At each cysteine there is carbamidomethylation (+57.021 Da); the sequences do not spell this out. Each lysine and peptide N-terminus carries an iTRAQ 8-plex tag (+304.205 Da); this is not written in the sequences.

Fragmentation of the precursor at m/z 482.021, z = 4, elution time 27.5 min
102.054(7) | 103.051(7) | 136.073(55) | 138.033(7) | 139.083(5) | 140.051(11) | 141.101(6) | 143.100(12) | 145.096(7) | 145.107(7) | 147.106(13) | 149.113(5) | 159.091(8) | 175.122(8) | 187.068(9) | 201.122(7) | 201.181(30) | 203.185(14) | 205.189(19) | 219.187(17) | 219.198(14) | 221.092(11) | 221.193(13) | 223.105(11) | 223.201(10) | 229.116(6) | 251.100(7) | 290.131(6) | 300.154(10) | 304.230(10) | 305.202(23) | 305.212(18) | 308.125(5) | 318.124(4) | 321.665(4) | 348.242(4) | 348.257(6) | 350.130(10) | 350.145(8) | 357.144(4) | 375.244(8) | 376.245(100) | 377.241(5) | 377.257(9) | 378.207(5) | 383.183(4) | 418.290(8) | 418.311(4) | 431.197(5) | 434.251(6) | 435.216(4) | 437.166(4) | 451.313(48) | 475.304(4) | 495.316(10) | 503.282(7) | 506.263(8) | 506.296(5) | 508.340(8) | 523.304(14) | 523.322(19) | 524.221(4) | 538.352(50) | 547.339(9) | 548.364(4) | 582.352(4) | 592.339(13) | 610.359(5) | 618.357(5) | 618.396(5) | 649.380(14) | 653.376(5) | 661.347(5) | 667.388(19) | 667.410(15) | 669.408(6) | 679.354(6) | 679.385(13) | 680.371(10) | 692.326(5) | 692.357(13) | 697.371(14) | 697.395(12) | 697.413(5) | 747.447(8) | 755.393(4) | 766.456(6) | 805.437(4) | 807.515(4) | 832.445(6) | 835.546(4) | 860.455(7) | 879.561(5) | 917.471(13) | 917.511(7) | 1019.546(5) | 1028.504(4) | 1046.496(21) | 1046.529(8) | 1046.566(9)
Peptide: AFSSYGEIVESK 0.99
Molecular formula: C73[13C]14H137N19[15N]2O27; Monoisotopic mass: 1924.0403 Da; Intensity explained: 44%; Cleavages seen: 11 of 11; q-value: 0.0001; Organism: Arachis hypogaea; Observed mass: 1924.055 Da; Residues whose order the peaks leave open: none
Peak annotations: 451.313 = y_1+ +K, 538.352 = y_2+ +S, 667.388 = y_3+ +E, 766.456 = y_4+ +V, 879.561 = y_5+ +I, 376.245 = b_1+ +A, 523.322 = b_2+ +F, 610.359 = b_3+ +S, 697.371 = b_4+ +S, 860.455 = b_5+ +Y, 917.471 = b_6+ +G, 1046.496 = b_7+ +E, 649.380 = y_3-H2O+, 592.339 = b_3-H2O+, 679.385 = b_4-H2O+, 1028.504 = b_7-H2O+, 348.257 = a_1+, 495.316 = a_2+, 582.352 = a_3+, 832.445 = a_5+, 300.154 = internal-GEI, 308.125 = internal-SYG, 437.166 = internal-SYGE, 102.054 = Imm-E, 136.073 = Imm-Y, 305.212 = cleaved tag

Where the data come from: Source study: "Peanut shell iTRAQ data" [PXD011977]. Source species: Arachis hypogaea. Experimental condition: run type: fraction series; material: shell; extract: high-pH reversed-phase peptide fraction; itraq channels: mixed treatment conditions. The protein sample was treated with trypsin for digestion. Spectra were acquired on TripleTOF 5600.